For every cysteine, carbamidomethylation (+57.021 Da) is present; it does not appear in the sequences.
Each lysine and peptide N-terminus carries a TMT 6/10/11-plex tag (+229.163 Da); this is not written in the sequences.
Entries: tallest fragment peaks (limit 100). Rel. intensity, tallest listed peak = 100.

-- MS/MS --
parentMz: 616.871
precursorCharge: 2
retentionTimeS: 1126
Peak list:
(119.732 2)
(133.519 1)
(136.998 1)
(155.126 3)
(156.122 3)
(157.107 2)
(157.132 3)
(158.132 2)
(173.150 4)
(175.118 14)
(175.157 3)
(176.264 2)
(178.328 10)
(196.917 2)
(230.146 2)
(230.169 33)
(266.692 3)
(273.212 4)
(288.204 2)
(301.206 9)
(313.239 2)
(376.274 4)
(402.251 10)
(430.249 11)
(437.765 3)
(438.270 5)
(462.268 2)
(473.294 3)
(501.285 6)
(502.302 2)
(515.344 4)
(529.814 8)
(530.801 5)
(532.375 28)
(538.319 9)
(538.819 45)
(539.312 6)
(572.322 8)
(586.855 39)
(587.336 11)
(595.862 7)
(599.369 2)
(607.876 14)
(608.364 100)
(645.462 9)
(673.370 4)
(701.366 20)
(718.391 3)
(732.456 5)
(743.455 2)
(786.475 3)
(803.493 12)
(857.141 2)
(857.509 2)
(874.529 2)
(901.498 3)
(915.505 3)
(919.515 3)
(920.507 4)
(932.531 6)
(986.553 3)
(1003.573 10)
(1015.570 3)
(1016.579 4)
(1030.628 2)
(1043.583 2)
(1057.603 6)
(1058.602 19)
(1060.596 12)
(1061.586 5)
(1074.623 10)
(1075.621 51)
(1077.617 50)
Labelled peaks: {"y1-H2O+": 157.107, "y1+": 175.118, "whole tag": 230.169, "a1+": 273.212, "b1+": 301.206, "y5++": 402.251, "b2+": 430.249, "a3+": 473.294, "b3+": 501.285, "y2-NH3+": 515.344, "b6++": 529.814, "y2+": 532.375, "b4+": 572.322, "precursor-NH3++": 608.364, "a5+": 673.370, "b5+": 701.366, "y4+": 732.456, "y5+": 803.493, "y6-NH3+": 915.505, "y6+": 932.531}
ID: AEAAEKR
P(correct): 98%
Could also be: none
Theoretical neutral mass: 1231.7290 Da; Matched intensity: 41%; Neutral mass: 1231.727 Da

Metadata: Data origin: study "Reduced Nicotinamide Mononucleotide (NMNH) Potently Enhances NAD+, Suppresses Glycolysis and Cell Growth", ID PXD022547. The biological source of the sample is Homo sapiens. Recorded for this sample: material: cultured cells. The proteins underwent trypsin digestion. Fragmentation by HCD; spectra measured on Orbitrap Fusion Lumos.